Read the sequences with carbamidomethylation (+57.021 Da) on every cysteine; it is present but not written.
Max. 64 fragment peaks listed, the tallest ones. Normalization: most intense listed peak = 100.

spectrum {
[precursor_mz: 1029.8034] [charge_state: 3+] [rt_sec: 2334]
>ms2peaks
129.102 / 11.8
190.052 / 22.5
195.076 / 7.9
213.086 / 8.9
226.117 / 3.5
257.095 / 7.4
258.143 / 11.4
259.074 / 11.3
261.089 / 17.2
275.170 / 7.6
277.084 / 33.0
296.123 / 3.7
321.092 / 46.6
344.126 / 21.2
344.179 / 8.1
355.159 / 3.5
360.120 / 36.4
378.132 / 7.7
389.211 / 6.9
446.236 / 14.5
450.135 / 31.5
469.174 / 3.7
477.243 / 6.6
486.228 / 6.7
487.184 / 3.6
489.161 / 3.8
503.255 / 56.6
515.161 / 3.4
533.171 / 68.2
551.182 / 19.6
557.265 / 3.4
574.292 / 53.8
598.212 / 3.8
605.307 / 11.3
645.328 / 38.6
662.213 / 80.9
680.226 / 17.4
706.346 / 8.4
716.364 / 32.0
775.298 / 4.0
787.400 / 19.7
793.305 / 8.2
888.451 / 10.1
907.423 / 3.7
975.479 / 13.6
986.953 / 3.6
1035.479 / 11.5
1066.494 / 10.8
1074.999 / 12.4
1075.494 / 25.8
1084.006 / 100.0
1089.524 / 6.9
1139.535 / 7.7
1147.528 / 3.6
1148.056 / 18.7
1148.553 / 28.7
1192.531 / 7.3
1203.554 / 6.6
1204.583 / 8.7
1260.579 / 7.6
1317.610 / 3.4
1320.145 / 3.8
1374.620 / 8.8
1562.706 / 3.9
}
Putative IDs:
* [+42.0106]-M[+15.9949]METELKPPGPQQTSGGGGGNSTAAAAGGNQK (confidence 0.75)
* [+42.0106]-MM[+15.9949]ETELKPPGPQQTSGGGGGNSTAAAAGGNQK (confidence 0.20)
Measured neutral mass: 3086.388 Da
Assigned peaks for the leading candidate:
- y1-18, 129.102
- b1, 190.052
- PQ internal, 226.117
- b2-64, 257.095
- y2-17, 258.143
- ME internal, 261.089
- y2, 275.170
- b2, 321.092
- TEL internal, 344.179
- y3, 389.211
- y4, 446.236
- b3, 450.135
- PPGPQ internal, 477.243
- y5-17, 486.228
- b4-64, 487.184
- y5, 503.255
- b4-18, 533.171
- b4, 551.182
- y6-17, 557.265
- y6, 574.292
- y7, 645.328
- b5-18, 662.213
- b5, 680.226
- y8, 716.364
- b6-18, 775.298
- y9, 787.400
- b6, 793.305
- y10, 888.451
- y11, 975.479
- y23^2, 986.953
- y24^2, 1035.479
- y25-18^2, 1074.999
- y25-17^2, 1075.494
- y25^2, 1084.006
- y12, 1089.524
- y26-17^2, 1139.535
- y26^2, 1148.056
- y26^2 13C, 1148.553
- y14, 1203.554
- y27^2, 1204.583
- y15, 1260.579
- y16, 1317.610
- y17, 1374.620
- y19, 1562.706

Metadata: Taxon: Homo sapiens. Fragmentation type: HCD.